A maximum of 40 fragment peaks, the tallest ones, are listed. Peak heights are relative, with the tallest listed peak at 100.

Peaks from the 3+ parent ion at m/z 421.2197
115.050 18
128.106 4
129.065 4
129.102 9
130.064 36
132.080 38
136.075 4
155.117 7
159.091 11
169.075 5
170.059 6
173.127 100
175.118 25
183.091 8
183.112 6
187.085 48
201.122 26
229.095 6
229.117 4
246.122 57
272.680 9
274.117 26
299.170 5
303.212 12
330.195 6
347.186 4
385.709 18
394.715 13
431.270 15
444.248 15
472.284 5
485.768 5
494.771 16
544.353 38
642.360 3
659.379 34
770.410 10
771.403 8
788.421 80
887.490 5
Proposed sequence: SWTVEDLQKR
P(correct): 99%
Other possibilities: -
Modifications: none
Calculated mass: 1260.6463 Da
Matched intensity: 71%
Bond coverage: 8 of 9
Taxon: Homo sapiens
Neutral mass: 1260.637 Da
Peaks accounted for: {"W immonium": 159.091, "int TV-CO": 173.127, "y1": 175.118, "int TV-H2O": 183.112, "int TV": 201.122, "int VE": 229.117, "a2": 246.122, "y4++": 272.680, "b2": 274.117, "y2": 303.212, "y5++": 330.195, "y6-H2O++": 385.709, "y6++": 394.715, "y3": 431.270, "y7++": 444.248, "y8-H2O++": 485.768, "y8++": 494.771, "y4": 544.353, "y5": 659.379, "y6-H2O": 770.410, "y6": 788.421, "y7": 887.490}

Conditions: Species: Homo sapiens. Proteins were proteolysed with trypsin. Fragmentation by HCD.